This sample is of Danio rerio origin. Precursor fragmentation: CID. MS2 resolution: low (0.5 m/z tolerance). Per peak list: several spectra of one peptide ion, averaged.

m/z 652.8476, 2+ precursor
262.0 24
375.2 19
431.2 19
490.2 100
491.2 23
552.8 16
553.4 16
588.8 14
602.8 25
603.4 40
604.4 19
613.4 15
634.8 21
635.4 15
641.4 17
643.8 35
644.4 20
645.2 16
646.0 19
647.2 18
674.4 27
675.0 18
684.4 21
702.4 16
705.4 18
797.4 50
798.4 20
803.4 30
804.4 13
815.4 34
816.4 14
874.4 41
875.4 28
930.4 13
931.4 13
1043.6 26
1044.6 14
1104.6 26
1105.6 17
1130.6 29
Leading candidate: TVMVAEALDISR - confident
Mods: none
Calculated mass: 1303.6806 Da
Bond coverage: 9 of 11
Fragment annotation: 262.0 = y2 | 375.2 = y3 | 431.2 = b4 | 490.2 = y4 | 491.2 = y4+i | 552.8 = y10^2 | 603.4 = y5 | 604.4 = y5+i | 643.8 = prec-18^2 | 674.4 = y6 | 684.4 = b7-18 | 702.4 = b7 | 797.4 = b8-18 | 798.4 = b8-18+i | 803.4 = y7 | 804.4 = y7+i | 815.4 = b8 | 816.4 = b8+i | 874.4 = y8 | 875.4 = y8+i | 930.4 = b9 | 1043.6 = b10 | 1044.6 = b10+i | 1104.6 = y10 | 1105.6 = y10+i | 1130.6 = b11